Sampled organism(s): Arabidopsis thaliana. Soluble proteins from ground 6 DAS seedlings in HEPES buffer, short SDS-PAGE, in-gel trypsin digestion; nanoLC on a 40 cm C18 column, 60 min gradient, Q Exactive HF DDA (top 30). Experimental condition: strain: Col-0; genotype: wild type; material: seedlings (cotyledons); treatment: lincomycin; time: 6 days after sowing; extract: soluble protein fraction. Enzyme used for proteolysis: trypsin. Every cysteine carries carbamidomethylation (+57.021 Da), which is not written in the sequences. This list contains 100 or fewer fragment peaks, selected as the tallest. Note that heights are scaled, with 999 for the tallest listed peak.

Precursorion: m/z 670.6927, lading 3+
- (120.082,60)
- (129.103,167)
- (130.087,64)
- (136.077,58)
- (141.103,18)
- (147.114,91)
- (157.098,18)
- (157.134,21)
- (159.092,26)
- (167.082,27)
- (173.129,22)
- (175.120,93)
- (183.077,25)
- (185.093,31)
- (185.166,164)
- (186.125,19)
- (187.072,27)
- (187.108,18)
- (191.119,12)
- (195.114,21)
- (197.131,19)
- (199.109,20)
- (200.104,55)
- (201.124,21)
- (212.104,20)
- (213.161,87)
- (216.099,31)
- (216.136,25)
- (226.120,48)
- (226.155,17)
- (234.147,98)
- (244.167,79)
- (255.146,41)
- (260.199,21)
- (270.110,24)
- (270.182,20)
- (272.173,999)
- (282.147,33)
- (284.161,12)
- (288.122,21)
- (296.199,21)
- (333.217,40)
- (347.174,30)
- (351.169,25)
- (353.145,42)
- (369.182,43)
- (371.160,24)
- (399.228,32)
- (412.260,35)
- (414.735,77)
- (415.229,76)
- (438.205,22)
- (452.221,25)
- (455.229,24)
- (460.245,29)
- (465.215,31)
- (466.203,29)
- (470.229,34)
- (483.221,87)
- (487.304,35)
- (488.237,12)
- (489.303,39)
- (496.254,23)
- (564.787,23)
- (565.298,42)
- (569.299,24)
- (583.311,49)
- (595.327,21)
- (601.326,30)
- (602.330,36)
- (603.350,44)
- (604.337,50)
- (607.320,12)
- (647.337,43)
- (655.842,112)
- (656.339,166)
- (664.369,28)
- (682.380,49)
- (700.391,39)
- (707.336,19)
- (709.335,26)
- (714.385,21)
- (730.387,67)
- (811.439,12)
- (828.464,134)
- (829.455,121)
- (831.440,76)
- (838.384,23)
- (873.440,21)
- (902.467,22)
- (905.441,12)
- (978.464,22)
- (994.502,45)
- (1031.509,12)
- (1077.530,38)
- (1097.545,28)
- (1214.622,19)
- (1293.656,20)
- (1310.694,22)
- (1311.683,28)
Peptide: LVGETTVPPSSNPQNGVVSK - 0.99
PTMs: none | Formula: C86H144N24O31 | Calculated monoisotopic mass: 2009.0429 Da | Precursor mass error: +6.6 ppm | Intensity explained: 38% | Bond coverage: 12 of 19 | Observed mass: 2009.056 Da | Stretches of unproven order: L1-V2, P9-N12, P13-Q14, G16-V17
Assignments:
129.103 → y1-H2O
130.087 → y1-NH3
147.114 → y1
185.166 → a2
213.161 → b2
216.136 → y2-H2O
234.147 → y2
270.110 → internal-GET-H2O
270.182 → b3
282.147 → internal-PPS
288.122 → internal-GET
333.217 → y3
369.182 → internal-PPSS
399.228 → b4
414.735 → y8++
483.221 → internal-PPSSN
489.303 → y5
496.254 → internal-PQNGV
583.311 → b6-H2O
595.327 → internal-PQNGVV
601.326 → b6
603.350 → y6
607.320 → y12++
647.337 → y13-NH3++
655.842 → y13++
656.339 → y13++ isotope
682.380 → b7-H2O
700.391 → b7
714.385 → y7-NH3
811.439 → y8-NH3
828.464 → y8
1293.656 → y13-NH3
1310.694 → y13